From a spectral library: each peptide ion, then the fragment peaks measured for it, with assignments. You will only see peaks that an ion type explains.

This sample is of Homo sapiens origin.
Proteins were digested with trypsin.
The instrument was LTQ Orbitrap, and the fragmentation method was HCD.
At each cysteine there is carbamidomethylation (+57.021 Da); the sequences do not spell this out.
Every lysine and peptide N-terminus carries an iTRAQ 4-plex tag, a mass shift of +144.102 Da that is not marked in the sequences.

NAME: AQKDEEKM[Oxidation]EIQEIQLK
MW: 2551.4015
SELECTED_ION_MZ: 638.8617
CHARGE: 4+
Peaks
mz 145.1081 intensity 14 (intact tag)
mz 291.2158 intensity 85 (y1)
mz 366.2194 intensity 52 (b4++)
mz 401.2617 intensity 10 (internal QK)
mz 402.2448 intensity 31 (internal EK)
mz 404.3003 intensity 100 (y2)
mz 430.7390 intensity 8 (b5++)
mz 495.2620 intensity 5 (b6++)
mz 513.2672 intensity 16 (b9+++)
mz 514.3487 intensity 29 (y3-H2O)
mz 515.3312 intensity 90 (y3-NH3)
mz 532.3583 intensity 22 (y3)
mz 593.6490 intensity 8 (b11+++)
mz 593.9844 intensity 16 (b11+++ isotope)
mz 634.6061 intensity 11 (parent-NH3++++)
mz 634.8544 intensity 21 (parent-NH3++++ isotope)
mz 636.6635 intensity 14 (b12+++)
mz 636.9971 intensity 27 (b12+++ isotope)
mz 645.4435 intensity 22 (y4)
mz 674.3605 intensity 5 (b13+++)
mz 674.6926 intensity 7 (b13+++ isotope)
mz 731.4338 intensity 5 (b4)
mz 769.4039 intensity 5 (b9++)
mz 769.8991 intensity 8 (b9++ isotope)
mz 774.4868 intensity 8 (y5)
Confidence: 99%

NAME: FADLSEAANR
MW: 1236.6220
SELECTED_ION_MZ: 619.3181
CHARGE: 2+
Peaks
mz 120.0808 intensity 21 (imm. F)
mz 145.1085 intensity 67 (intact tag)
mz 158.0919 intensity 13 (y1-NH3)
mz 175.1191 intensity 31 (y1)
mz 292.1784 intensity 9 (b1)
mz 431.2358 intensity 42 (y4)
mz 478.2416 intensity 100 (b3)
mz 647.3101 intensity 18 (y6)
mz 760.3948 intensity 78 (y7)
mz 875.4230 intensity 11 (y8)
mz 946.4629 intensity 8 (y9)
Confidence: 99%

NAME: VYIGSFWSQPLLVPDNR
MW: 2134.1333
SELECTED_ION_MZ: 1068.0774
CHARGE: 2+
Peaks
mz 120.0802 intensity 25 (imm. F)
mz 175.1186 intensity 18 (y1)
mz 272.1348 intensity 55 (y2-NH3)
mz 289.1614 intensity 96 (y2)
mz 492.3318 intensity 20 (a3)
mz 501.2401 intensity 100 (y4)
mz 520.3261 intensity 26 (b3)
mz 577.3468 intensity 18 (b4)
mz 600.3080 intensity 23 (y5)
mz 646.3697 intensity 22 (b5-H2O)
mz 664.3842 intensity 18 (b5)
mz 713.3948 intensity 18 (y6)
mz 793.4392 intensity 20 (b6-H2O)
Confidence: 99%